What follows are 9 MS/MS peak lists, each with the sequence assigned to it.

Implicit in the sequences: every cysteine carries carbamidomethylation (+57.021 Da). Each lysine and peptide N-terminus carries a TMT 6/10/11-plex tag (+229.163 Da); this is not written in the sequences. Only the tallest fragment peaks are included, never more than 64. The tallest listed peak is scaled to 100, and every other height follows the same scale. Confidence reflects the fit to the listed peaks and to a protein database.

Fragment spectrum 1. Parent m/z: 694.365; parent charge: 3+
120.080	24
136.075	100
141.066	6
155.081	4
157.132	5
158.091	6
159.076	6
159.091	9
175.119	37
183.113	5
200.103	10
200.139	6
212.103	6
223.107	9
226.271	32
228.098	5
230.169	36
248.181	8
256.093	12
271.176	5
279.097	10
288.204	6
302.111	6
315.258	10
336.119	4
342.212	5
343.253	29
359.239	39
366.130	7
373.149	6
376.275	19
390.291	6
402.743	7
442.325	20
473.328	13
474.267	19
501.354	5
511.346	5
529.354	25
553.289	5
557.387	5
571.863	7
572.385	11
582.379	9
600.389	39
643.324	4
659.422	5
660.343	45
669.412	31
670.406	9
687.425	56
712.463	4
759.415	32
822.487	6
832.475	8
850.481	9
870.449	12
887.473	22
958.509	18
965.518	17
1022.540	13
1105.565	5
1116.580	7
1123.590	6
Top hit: LVSASYDGTAQVWDALR - secure
Bonds covered: 16 of 16; Organism: Homo sapiens
Fragment annotation:
175.119 → y1 +R
288.204 → y2 +L
359.239 → y3 +A
474.267 → y4 +D
660.343 → y5 +W
759.415 → y6 +V
887.473 → y7 +Q
958.509 → y8 +A
1116.580 → y10 +GT
343.253 → b1 +L
442.325 → b2 +V
529.354 → b3 +S
600.389 → b4 +A
687.425 → b5 +S
850.481 → b6 +Y
965.518 → b7 +D
1022.540 → b8 +G
1123.590 → b9 +T
158.091 → y1-NH3
271.176 → y2-NH3
342.212 → y3-NH3
643.324 → y5-NH3
870.449 → y7-NH3
511.346 → b3-H2O
582.379 → b4-H2O
669.412 → b5-H2O
832.475 → b6-H2O
1105.565 → b9-H2O
315.258 → a1
501.354 → a3
822.487 → a6
141.066 → int(SA-H2O)
159.076 → int(SA)
200.103 → int(AQ)
279.097 → int(YD)
302.111 → int(WD)
336.119 → int(YDG)
366.130 → int(SYD)
373.149 → int(WDA)
136.075 → immonium Y
159.091 → immonium W
230.169 → intact tag

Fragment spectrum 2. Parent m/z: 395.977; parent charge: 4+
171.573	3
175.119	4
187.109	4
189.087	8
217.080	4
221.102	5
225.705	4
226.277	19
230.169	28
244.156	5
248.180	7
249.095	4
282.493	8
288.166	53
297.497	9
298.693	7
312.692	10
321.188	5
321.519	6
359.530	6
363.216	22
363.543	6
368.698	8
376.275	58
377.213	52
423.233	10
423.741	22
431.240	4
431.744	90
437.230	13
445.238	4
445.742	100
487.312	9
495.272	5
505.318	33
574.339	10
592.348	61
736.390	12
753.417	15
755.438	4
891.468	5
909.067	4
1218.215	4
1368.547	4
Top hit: RTHEHVSEK - secure
Bonds covered: 7 of 8; Organism: Homo sapiens
Fragment annotation:
376.275 → y1 +K
505.318 → y2 +E
592.348 → y3 +S
487.312 → b2 +RT
312.692 → b3++ +H
753.417 → b4 +E
377.213 → b4++
445.742 → b5++ +H
297.497 → b5+++
495.272 → b6++ +V
359.530 → b7+++ +S
244.156 → y2-H2O++
574.339 → y3-H2O
288.166 → y3-NH3++
736.390 → b4-NH3
368.698 → b4-NH3++
437.230 → b5-NH3++
187.109 → int(VS)
189.087 → int(SE-CO)
217.080 → int(SE)
230.169 → intact tag

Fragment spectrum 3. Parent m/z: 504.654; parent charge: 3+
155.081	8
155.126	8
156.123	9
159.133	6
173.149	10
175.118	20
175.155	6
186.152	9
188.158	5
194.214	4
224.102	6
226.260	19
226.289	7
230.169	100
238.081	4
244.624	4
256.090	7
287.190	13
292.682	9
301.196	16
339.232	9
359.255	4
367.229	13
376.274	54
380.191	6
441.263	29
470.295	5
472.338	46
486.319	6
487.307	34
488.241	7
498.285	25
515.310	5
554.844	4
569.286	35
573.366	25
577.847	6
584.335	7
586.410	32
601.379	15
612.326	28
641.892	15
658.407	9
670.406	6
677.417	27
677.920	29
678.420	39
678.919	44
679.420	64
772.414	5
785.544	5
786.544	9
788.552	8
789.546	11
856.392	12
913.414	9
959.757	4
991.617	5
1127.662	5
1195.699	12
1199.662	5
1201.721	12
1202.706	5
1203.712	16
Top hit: HSDKPLK - probable
Bonds covered: 4 of 6; Organism: Homo sapiens
Fragment annotation:
376.274 → y1 +K
586.410 → y3 +PL
472.338 → y4++ +K
573.366 → y6++ +SD
367.229 → b1 +H
569.286 → b3 +SD
339.232 → a1
230.169 → intact tag

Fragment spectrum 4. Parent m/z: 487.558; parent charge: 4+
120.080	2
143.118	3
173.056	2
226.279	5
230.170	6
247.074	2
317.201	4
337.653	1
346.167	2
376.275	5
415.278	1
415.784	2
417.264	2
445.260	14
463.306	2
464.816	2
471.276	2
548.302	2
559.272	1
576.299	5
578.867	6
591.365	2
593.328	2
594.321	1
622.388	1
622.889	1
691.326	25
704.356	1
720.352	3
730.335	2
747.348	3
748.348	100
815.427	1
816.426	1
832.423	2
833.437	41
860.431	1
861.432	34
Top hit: KIEVLDSLQSK - probable
Bonds covered: 7 of 10; Organism: Homo sapiens
Fragment annotation:
376.275 → y1 +K
463.306 → y2 +S
591.365 → y3 +Q
415.278 → b3++ +KIE
464.816 → b4++ +V
578.867 → b6++ +LD
622.388 → b7++ +S
230.170 → intact tag
622.889 → b7++ isotope

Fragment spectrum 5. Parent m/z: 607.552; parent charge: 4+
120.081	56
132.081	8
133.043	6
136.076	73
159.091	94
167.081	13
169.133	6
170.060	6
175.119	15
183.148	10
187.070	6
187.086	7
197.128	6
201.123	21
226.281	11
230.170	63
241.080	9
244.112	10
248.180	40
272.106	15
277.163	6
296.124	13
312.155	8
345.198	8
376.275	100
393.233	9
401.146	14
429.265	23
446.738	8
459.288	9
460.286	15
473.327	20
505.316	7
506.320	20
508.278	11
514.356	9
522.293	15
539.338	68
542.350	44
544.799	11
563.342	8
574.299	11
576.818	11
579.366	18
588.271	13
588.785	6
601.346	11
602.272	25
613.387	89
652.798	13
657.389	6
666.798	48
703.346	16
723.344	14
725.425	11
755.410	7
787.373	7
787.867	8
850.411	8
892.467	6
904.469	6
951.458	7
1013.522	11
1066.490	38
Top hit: ENTEFTDHELQEWYK - secure
Bonds covered: 12 of 14; Organism: Homo sapiens
Fragment annotation:
376.275 → y1 +K
539.338 → y2 +Y
725.425 → y3 +W
574.299 → b3 +ENT
703.346 → b4 +E
850.411 → b5 +F
951.458 → b6 +T
1066.490 → b7 +D
602.272 → b8++ +H
666.798 → b9++ +E
723.344 → b10++ +L
787.373 → b11++ +Q
120.081 → immonium F
136.076 → immonium Y
159.091 → immonium W
230.170 → intact tag

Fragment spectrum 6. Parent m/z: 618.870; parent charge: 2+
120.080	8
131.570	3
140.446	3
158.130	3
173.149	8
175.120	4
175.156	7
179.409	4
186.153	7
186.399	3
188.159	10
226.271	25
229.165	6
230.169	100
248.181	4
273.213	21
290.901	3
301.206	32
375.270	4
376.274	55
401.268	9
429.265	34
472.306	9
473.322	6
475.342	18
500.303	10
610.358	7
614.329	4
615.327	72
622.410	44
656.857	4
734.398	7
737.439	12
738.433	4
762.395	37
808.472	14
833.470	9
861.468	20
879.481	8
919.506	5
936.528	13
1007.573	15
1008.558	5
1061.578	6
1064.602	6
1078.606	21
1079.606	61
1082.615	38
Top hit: AQADFVK - secure
Bonds covered: 6 of 6; Organism: Homo sapiens
Fragment annotation:
376.274 → y1 +K
475.342 → y2 +V
622.410 → y3 +F
737.439 → y4 +D
808.472 → y5 +A
936.528 → y6 +Q
301.206 → b1 +A
429.265 → b2 +Q
500.303 → b3 +A
615.327 → b4 +D
762.395 → b5 +F
861.468 → b6 +V
919.506 → y6-NH3
273.213 → a1
401.268 → a2
472.306 → a3
734.398 → a5
833.470 → a6
610.358 → precursor-NH3++
120.080 → immonium F
230.169 → intact tag

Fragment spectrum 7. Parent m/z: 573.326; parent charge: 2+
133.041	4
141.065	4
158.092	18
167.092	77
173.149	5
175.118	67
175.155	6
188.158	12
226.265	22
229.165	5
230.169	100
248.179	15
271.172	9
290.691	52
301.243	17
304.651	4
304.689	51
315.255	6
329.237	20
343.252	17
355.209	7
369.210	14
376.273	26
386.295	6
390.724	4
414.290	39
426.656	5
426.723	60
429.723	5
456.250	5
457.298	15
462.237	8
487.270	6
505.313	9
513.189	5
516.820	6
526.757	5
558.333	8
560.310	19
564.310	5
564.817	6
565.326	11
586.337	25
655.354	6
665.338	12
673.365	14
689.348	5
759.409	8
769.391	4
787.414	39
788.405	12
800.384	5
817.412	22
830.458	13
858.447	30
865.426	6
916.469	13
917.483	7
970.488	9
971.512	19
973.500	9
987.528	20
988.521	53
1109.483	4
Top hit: VQESNALR - secure
Bonds covered: 7 of 7; Organism: Homo sapiens
Fragment annotation:
175.118 → y1 +R
560.310 → y5
689.348 → y6 +E
817.412 → y7 +Q
329.237 → b1 +V
457.298 → b2 +Q
586.337 → b3 +E
673.365 → b4 +S
787.414 → b5 +N
858.447 → b6 +A
158.092 → y1-NH3
271.172 → y2-NH3
456.250 → y4-NH3
800.384 → y7-NH3
655.354 → b4-H2O
769.391 → b5-H2O
301.243 → a1
558.333 → a3
830.458 → a6
564.310 → precursor-H2O++
564.817 → precursor-NH3++
230.169 → intact tag

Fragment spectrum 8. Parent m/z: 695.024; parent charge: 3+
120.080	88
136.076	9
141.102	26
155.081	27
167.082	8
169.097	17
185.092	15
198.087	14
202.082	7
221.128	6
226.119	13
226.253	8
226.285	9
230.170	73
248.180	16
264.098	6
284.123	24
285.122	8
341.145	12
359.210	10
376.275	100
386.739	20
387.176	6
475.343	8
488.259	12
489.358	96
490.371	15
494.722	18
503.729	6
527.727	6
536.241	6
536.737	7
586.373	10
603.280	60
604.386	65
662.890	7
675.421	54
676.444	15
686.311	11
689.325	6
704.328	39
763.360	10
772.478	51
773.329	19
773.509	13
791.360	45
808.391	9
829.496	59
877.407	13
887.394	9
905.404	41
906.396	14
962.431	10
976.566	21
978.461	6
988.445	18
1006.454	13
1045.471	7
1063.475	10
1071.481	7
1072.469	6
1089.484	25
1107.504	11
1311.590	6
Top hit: EEDTSNTTFGPADLK - secure
Bonds covered: 14 of 14; Organism: Homo sapiens
Fragment annotation:
376.275 → y1 +K
489.358 → y2 +L
604.386 → y3 +D
675.421 → y4 +A
772.478 → y5 +P
386.739 → y5++
829.496 → y6 +G
976.566 → y7 +F
359.210 → b1 +E
488.259 → b2 +E
603.280 → b3 +D
704.328 → b4 +T
791.360 → b5 +S
905.404 → b6 +N
1006.454 → b7 +T
1107.504 → b8 +T
1311.590 → b10 +FG
586.373 → y3-H2O
686.311 → b4-H2O
887.394 → b6-H2O
988.445 → b7-H2O
1089.484 → b8-H2O
763.360 → a5
877.407 → a6
978.461 → a7
141.102 → int(PA-CO)
155.081 → int(GP)
169.097 → int(PA)
202.082 → int(SN)
226.119 → int(GPA)
284.123 → int(PAD)
341.145 → int(GPAD)
120.080 → immonium F
230.170 → intact tag

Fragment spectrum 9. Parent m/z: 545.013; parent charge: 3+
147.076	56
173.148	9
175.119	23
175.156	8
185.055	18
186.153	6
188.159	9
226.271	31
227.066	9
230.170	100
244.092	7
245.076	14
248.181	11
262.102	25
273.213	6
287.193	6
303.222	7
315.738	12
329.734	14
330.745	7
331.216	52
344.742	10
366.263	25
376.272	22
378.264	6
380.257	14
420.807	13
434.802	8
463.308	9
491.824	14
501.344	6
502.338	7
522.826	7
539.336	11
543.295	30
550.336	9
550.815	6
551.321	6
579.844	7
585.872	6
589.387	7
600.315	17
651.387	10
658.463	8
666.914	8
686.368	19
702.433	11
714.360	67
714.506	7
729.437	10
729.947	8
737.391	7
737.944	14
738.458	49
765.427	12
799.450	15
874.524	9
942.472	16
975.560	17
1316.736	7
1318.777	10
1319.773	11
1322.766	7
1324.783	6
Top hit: AKPLNTSSK - secure
Bonds covered: 8 of 8; Organism: Homo sapiens
Fragment annotation:
376.272 → y1 +K
463.308 → y2 +S
550.336 → y3 +S
651.387 → y4 +T
765.427 → y5 +N
975.560 → y7 +PL
666.914 → y8++ +K
658.463 → b2 +AK
329.734 → b2++
378.264 → b3++ +P
434.802 → b4++ +L
491.824 → b5++ +N
585.872 → b7++ +TS
273.213 → a1
539.336 → precursor-NH3+++
230.170 → intact tag

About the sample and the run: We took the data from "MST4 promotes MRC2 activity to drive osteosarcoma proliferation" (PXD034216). Origin (species): Homo sapiens. Recorded for this sample: strain: SaOS-2; material: osteosarcoma cells; tmt mix: MST4 overexpression and empty vector control, three replicates each. Proteins were digested with trypsin. Instrument used: Orbitrap Fusion. Fragmentation used: HCD.